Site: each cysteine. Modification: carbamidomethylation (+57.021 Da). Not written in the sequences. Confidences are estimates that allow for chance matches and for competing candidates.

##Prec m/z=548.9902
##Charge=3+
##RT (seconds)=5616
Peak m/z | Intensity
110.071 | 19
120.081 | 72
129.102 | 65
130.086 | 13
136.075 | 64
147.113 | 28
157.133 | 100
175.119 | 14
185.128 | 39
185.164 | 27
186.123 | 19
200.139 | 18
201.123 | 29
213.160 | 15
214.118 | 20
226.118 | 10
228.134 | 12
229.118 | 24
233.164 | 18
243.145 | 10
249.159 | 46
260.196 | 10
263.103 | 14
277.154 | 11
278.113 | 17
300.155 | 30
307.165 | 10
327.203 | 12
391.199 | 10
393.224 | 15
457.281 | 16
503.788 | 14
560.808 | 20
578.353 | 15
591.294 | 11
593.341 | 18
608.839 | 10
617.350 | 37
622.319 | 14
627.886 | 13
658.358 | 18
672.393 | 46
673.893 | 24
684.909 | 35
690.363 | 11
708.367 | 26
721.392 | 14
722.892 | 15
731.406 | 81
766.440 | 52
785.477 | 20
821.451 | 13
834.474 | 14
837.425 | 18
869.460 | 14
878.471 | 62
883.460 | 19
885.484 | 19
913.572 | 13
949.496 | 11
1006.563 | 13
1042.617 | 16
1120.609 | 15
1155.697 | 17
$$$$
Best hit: IYNVLEKLPDSLLK
How sure: firm, 99%
Molecular formula: C77H129N17O22
Theoretical neutral mass: 1643.9498 Da
Precursor error: -0.6 ppm
Share of listed intensity explained: 32%
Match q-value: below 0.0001
Residues the ladder does not order: P9-L12
Fragment ions: [(147.113, "y1"), (260.196, "y2"), (672.393, "y6"), (785.477, "y7"), (913.572, "y8"), (1042.617, "y9"), (1155.697, "y10"), (578.353, "y10(2+)"), (627.886, "y11(2+)"), (684.909, "y12(2+)"), (766.440, "y13(2+)"), (277.154, "b2"), (391.199, "b3"), (129.102, "y1-H2O"), (130.086, "y1-NH3"), (249.159, "a2"), (327.203, "internal NVL"), (136.075, "immonium Y")]
Another precursor seems to contribute: ALDILNKGIDSLAFR/3 at m/z 549.31, with y1 175.119, b2 185.128, b3 300.155, y3 393.224, y5 593.341, y6 708.367, y7 821.451, y8 878.471, y9 1006.563, y10 1120.609

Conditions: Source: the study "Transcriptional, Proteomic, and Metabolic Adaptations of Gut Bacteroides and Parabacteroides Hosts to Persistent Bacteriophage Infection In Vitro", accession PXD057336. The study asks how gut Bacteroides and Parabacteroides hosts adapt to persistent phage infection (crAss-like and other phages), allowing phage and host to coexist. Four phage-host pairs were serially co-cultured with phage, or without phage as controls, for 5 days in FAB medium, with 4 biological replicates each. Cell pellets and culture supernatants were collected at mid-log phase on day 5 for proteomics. Digestion enzyme: trypsin. Instrument: Orbitrap Exploris 480; fragmentation: HCD.